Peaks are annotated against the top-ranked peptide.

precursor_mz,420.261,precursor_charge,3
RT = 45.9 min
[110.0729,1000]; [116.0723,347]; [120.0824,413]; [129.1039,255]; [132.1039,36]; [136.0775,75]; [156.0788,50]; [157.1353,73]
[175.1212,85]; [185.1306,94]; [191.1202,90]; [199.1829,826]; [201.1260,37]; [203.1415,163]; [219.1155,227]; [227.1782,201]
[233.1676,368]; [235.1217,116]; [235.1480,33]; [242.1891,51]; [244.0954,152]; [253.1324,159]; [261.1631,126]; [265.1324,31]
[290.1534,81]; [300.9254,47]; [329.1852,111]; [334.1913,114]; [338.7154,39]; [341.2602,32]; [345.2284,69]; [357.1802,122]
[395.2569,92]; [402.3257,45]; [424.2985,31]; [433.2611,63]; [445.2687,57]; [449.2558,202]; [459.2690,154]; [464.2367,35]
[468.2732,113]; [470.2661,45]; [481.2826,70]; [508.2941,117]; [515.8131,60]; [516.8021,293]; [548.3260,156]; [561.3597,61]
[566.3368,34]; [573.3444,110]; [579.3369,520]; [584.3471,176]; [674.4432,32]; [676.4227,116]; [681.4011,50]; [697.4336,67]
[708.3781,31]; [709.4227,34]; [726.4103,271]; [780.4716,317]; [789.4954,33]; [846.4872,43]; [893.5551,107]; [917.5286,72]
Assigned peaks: 116.0723 -> y1 +P, 253.1324 -> y2 +H, 449.2558 -> y4 +PV, 548.3260 -> y5 +V, 676.4227 -> y6 +K, 338.7154 -> y6++, 395.2569 -> y7++ +I, 481.2826 -> y9++ +GD, 516.8021 -> y10++ +A, 573.3444 -> y11++ +I, 227.1782 -> b2 +II, 470.2661 -> b5 +AGD, 235.1217 -> y2-H2O, 334.1913 -> y3-H2O, 199.1829 -> a2, 244.0954 -> AGD internal, 341.2602 -> IKV internal, 357.1802 -> IAGD internal, 424.2985 -> KVPV internal, 433.2611 -> VPVH internal, 110.0729 -> H immonium
Rank 1: IIAGDIKVPVHP (confident, 99%)
Theoretical neutral mass: 1257.7445 Da
Matched intensity: 46%
Backbone bonds with an ion: 9 of 11
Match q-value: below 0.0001
Order not shown by the fragments: G4-D5, P9-V10

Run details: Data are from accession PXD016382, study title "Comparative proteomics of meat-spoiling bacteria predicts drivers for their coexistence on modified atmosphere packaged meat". Experimental condition: material: bacterial cells; medium: meat simulation medium; time: exponential growth phase. Digestion: trypsin. Spectra were acquired by HCD fragmentation; the instrument was Q Exactive HF-X.